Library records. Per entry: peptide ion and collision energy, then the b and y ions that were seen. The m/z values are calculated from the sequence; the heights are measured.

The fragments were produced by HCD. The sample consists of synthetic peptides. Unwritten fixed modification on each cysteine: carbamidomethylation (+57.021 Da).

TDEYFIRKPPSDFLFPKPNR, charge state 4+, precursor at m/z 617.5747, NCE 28
175.119[15] y1
217.082[61] b2
306.185[30] y5^2
346.124[32] b3
379.719[9] y6^2
386.215[46] y3
472.254[41] y12^3
509.795[13] y8^2
514.310[8] y4
527.272[8] b8^2
566.986[10] y14^3
567.309[6] y9^2
575.798[8] b9^2
604.681[9] y15^3
611.362[79] y5
653.704[35] y16^3
659.351[29] y11^2
707.878[34] y12^2
708.058[46] y17^3
725.354[7] b12^2
751.072[100] y18^3
758.431[17] y6
789.415[57] y19^3
798.888[17] b13^2
855.430[19] b14^2
928.965[13] b15^2
1053.536[14] b8

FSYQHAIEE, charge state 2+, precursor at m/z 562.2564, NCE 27
148.060[73] y1
235.108[34] b2
277.103[30] y2
332.148[3] b5^2
367.666[12] b6^2
390.187[3] y3
424.208[8] b7^2
445.206[5] y7^2
488.722[23] y8^2
488.730[23] b8^2
526.230[3] b4
598.283[18] y5
663.289[12] b5
726.342[9] y6
734.326[65] b6
847.410[98] b7
889.405[52] y7
976.437[100] y8
976.452[100] b8

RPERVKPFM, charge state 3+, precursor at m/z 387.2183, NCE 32
150.058[67] y1
254.161[12] b2
261.641[4] y4^2
270.156[27] b4^2
297.127[6] y2
319.690[6] b5^2
383.204[13] b3
383.738[100] b6^2
394.180[7] y3
432.264[16] b7^2
502.273[9] y8^2
505.798[44] b8^2
522.274[5] y4
539.305[2] b4
621.343[11] y5
638.373[7] b5
766.468[2] b6
777.444[2] y6
1003.539[5] y8

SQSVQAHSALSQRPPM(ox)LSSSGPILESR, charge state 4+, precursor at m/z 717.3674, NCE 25
175.119[2] y1
216.098[30] b2
262.151[3] y2
303.130[3] b3
357.711[11] y6^2
386.222[4] y7^2
391.194[4] y3
448.715[1] b9^2
504.278[7] y4
505.257[2] b10^2
574.618[4] b16^3
601.294[3] b6
612.312[3] b17^3
617.362[2] y5
641.323[3] b18^3
690.853[3] b13^2
695.356[2] y13^2
714.414[11] y6
743.882[2] y14^2
756.058[4] y21^3
771.436[8] y7
779.737[2] y22^3
822.424[10] y23^3
855.446[14] y24^3
858.468[6] y8
861.423[5] b16^2
884.457[100] y25^3
885.962[3] y16^2
917.965[3] b17^2
929.478[10] y17^2
945.500[9] y9
961.481[6] b18^2
986.020[5] y18^2
1077.024[6] b21^2

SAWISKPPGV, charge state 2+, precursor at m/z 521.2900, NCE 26
118.086[1] y1
159.076[10] b2
345.156[49] b3
369.213[57] y4
434.240[17] b8^2
442.255[29] y8^2
458.240[8] b4
462.751[1] b9^2
497.308[13] y5
545.272[1] b5
584.340[100] y6
673.367[1] b6
697.424[63] y7
770.420[1] b7
883.504[10] y8
924.494[1] b9

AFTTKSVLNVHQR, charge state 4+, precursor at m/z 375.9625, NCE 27
175.119[42] y1
219.113[26] b2
220.622[32] y3^2
270.156[15] y4^2
303.178[42] y2
327.178[16] y5^2
360.881[17] y9^3
383.720[49] y6^2
394.563[27] y10^3
428.246[99] y11^3
433.254[18] y7^2
440.236[100] y3
476.770[51] y8^2
477.269[60] y12^3
481.769[6] b9^2
539.305[34] y4
540.817[60] y9^2
591.341[24] y10^2
636.335[18] b6
641.865[11] y11^2
653.348[67] y5
766.432[40] y6
865.500[6] y7
952.532[30] y8

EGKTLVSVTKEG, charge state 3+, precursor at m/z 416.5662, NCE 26
187.071[4] b2
205.082[1] y2
217.616[2] y4^2
267.150[8] y5^2
310.666[6] y6^2
314.687[1] b6^2
315.166[3] b3
333.177[24] y3
360.200[3] y7^2
416.214[9] b4
434.225[94] y4
458.261[6] b9^2
467.266[3] y9^2
529.298[31] b5
533.293[30] y5
559.824[2] y11^2
620.325[100] y6
628.366[9] b6
715.398[6] b7
719.393[5] y7